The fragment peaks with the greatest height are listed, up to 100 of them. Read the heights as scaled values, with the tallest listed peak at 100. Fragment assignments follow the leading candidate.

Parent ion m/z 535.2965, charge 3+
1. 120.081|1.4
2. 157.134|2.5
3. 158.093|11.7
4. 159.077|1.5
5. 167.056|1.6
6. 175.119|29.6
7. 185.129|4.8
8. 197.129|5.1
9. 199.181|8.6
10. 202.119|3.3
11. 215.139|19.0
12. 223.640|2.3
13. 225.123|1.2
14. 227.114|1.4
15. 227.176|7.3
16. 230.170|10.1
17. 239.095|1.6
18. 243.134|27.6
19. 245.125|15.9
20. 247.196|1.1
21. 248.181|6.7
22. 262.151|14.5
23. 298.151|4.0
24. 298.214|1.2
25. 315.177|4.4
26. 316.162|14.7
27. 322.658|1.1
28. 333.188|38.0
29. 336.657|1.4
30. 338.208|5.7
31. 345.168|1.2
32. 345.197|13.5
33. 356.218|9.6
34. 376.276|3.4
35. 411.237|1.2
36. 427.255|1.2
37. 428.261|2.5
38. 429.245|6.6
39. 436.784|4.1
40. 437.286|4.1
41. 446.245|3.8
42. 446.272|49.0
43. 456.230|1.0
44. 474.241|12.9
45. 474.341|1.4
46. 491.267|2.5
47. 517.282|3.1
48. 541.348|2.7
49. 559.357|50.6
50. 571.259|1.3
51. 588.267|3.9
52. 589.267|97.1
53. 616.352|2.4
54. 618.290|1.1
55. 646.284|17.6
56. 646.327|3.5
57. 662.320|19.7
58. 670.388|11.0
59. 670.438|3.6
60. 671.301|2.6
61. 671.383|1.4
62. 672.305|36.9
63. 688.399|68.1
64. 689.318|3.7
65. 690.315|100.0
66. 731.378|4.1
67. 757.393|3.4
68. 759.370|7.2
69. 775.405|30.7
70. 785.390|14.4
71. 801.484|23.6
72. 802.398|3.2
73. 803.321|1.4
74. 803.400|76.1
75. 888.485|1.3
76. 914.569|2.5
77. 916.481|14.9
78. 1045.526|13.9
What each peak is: 157.134 -> LA-CO internal; 158.093 -> y1-NH3; 159.077 -> AS internal; 175.119 -> y1; 185.129 -> LA internal; 197.129 -> TL-H2O internal; 199.181 -> LI-CO internal; 215.139 -> TL internal; 223.640 -> y4++; 225.123 -> IE-H2O internal; 227.176 -> LI internal; 230.170 -> cleaved tag; 243.134 -> IE internal; 245.125 -> y2-NH3; 262.151 -> y2; 298.214 -> ILA internal; 315.177 -> y3-H2O; 316.162 -> y3-NH3; 333.188 -> y3; 338.208 -> LIE-H2O internal; 345.197 -> b1; 356.218 -> LIE internal; 427.255 -> EILA internal; 428.261 -> y4-H2O; 429.245 -> y4-NH3; 446.245 -> a2; 446.272 -> y4; 456.230 -> b2-H2O; 474.241 -> b2; 541.348 -> y5-H2O; 559.357 -> y5; 571.259 -> b3-H2O; 589.267 -> b3; 662.320 -> a4; 670.388 -> y6-H2O; 672.305 -> b4-H2O; 688.399 -> y6; 690.315 -> b4; 775.405 -> a5; 785.390 -> b5-H2O; 801.484 -> y7; 803.400 -> b5; 888.485 -> a6; 914.569 -> y8; 916.481 -> b6; 1045.526 -> b7
Peptide: (tmt)-DEDTLIEILASR (0.99)
Mods: a TMT 6/10/11-plex tag on the N-terminus
Mass error: +0.6 ppm
Matched intensity: 90%
Backbone bonds with an ion: 11 of 11
Protein match: Annexin A1 (ANXA1, P04083)
Residues: 133-144
Precursor neutral mass: 1602.868 Da
Stretches of unproven order: none

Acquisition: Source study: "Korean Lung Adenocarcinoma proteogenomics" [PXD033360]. Source species: Homo sapiens. Experimental condition: material: lung tissue; clinical group: never-smoker lung adenocarcinoma without EGFR or ALK alteration; extract: tryptic peptides, high-pH reversed-phase fraction, global proteome; fraction: 2. The digest was prepared with trypsin. These are HCD spectra acquired on Q Exactive.